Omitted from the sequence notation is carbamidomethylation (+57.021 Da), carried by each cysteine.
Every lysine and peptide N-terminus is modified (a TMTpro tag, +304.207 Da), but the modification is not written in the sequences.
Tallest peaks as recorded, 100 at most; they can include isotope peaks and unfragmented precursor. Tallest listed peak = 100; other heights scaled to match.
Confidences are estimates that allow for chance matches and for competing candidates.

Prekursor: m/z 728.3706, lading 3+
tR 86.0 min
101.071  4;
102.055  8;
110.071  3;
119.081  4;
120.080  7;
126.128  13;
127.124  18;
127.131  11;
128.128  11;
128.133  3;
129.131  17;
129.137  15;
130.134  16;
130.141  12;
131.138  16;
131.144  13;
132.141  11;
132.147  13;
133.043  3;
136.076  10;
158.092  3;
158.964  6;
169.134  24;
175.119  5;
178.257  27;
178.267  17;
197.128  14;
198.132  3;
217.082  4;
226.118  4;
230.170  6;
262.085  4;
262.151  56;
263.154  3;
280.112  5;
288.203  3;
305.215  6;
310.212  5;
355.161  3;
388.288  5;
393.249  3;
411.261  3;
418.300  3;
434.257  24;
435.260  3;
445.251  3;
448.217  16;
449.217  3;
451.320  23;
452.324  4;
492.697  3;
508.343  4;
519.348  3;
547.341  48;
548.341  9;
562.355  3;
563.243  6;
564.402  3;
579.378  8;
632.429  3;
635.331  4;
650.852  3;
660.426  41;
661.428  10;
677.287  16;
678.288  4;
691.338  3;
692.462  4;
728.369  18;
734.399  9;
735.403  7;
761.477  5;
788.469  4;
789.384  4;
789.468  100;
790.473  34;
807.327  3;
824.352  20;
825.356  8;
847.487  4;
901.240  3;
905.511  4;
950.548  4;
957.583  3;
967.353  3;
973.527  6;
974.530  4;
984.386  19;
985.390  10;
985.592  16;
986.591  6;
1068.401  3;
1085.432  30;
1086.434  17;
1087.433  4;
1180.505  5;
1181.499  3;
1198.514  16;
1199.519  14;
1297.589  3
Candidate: ELIEPVLTCFNDADSR
Probability correct: 0.99
Other contenders: none
Mods: only the fixed ones | Mass error: -0.0 ppm | Explained intensity: 79% | Bonds covered: 14 of 15 | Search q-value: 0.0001 | Protein match: Protein VAC14 homolog (Vac14, Q80WQ2) | Location: 93-108 | Protein's organism: Mus musculus | Precursor neutral mass: 2182.090 Da | Order not fixed by the main ion series: A13-D14
Peak identities: y1 = 175.12; y2 = 262.15; y4 = 448.22; y5 = 563.24; y6 = 677.29; y7 = 824.35; y8 = 984.39; y8^2 = 492.70; y9 = 1085.43; y10 = 1198.51; y11 = 1297.59; b1 = 434.26; b2 = 547.34; b3 = 660.43; b4 = 789.47; b6 = 985.59; y1-NH3 = 158.09; y7-NH3 = 807.33; y8-NH3 = 967.35; y9-NH3 = 1068.40; y10-H2O = 1180.51; a2 = 519.35; a3 = 632.43; a4 = 761.48; precursor^3 = 728.37; internal-PV-CO = 169.13; internal-PV = 197.13; internal-TC = 262.09; internal-PVL = 310.21; internal-PVLT = 411.26; immonium E = 102.06; immonium F = 120.08; immonium C(cam) = 133.04; tag ion = 305.22; reporter = 126.13; reporter = 127.12; reporter = 127.13; reporter = 128.13; reporter = 128.13; reporter = 129.13; reporter = 129.14; reporter = 130.13; reporter = 130.14; reporter = 131.14; reporter = 131.14; reporter = 132.14; reporter = 132.15; internal-PV 13C = 198.13; y2 13C = 263.15; b1 13C = 435.26; y4 13C = 449.22; b2 13C = 548.34; b3 13C = 661.43; y6 13C = 678.29; b4 13C = 790.47; y7 13C = 825.36; y8 13C = 985.39; b6 13C = 986.59; y9 13C = 1086.43; y9 13C2 = 1087.43; y10-H2O 13C = 1181.50; y10 13C = 1199.52
Further peaks fit a co-eluting peptide: ENSVLGSIQEELQK (3+, m/z 728.08): y1 = 451.32; y2 = 579.38; b3 = 635.33; y3 = 692.46; b4 = 734.40; b5 = 847.49; y5 = 950.55

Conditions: The specimen is from Mus musculus. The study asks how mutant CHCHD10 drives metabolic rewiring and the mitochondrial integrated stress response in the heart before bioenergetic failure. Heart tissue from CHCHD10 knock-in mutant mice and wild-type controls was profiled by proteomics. Sample details: material: heart. Protease for the digest: trypsin. The instrument was Orbitrap Fusion Lumos, and the fragmentation method was HCD.